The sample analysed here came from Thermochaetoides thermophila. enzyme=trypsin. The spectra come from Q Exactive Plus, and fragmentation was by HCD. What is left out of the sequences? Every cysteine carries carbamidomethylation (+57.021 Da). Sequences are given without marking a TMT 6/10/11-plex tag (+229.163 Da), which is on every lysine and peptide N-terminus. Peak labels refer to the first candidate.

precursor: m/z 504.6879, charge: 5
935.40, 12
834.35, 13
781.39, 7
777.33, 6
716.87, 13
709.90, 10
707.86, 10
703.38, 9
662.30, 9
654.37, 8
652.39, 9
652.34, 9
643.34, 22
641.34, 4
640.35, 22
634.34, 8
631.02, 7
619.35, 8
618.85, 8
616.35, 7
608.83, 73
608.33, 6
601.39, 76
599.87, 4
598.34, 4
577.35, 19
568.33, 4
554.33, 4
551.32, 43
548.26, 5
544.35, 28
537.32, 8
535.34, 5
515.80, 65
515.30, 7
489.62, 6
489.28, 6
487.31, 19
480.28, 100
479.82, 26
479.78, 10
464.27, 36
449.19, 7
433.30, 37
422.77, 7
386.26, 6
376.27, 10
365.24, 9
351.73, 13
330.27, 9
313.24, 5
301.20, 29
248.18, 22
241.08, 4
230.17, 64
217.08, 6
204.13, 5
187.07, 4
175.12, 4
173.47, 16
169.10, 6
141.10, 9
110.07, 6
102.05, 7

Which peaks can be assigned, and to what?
[(480.28, "b5++"), (601.39, "y4"), (608.83, "b8++"), (515.80, "b6++"), (230.17, "cleaved tag"), (551.32, "b7++"), (433.30, "y2"), (301.20, "y4++"), (544.35, "y6++"), (479.82, "y5++"), (640.35, "b12+++"), (643.34, "b9-H2O++"), (487.31, "y3-NH3"), (716.87, "b10++"), (351.73, "b2++"), (709.90, "y9++"), (707.86, "b10-H2O++"), (376.27, "y1"), (141.10, "int. PA-CO"), (652.34, "b9++"), (652.39, "y8++"), (703.38, "int. SEEK"), (102.05, "imm E"), (616.35, "int. EEK"), (781.39, "b11++"), (422.77, "b4++"), (217.08, "int. SE"), (169.10, "int. PA"), (535.34, "y6-H2O++"), (599.87, "y7-H2O++"), (598.34, "int. EEK-H2O"), (187.07, "int. DA")]

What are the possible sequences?
KDAADAADSEEKPAGK
Posterior probability: 99%
Could also be: none

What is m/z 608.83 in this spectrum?
m/z 608.83, ion b8++, the first 8 residues (KDAADAAD), charge 2+.

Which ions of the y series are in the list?
y1, y2, y4, y5, y6, y8 and y9.